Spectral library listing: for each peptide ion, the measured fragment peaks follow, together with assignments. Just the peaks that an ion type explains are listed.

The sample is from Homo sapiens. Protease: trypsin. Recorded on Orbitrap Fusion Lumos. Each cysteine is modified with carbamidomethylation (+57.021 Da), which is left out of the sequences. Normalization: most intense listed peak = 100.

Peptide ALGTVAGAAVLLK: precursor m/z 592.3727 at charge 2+
(129.10, 54) <y1-H2O>
(130.09, 31) <y1-NH3>
(147.11, 87) <y1>
(157.13, 80) <a2>
(185.13, 41) <b2>
(242.15, 23) <b3>
(325.19, 28) <b4-H2O>
(343.20, 22) <b4>
(373.28, 22) <y3>
(671.44, 66) <y7>
(742.48, 100) <y8>
(841.55, 38) <y9>
(999.61, 61) <y11>
Confidence: firm, 99%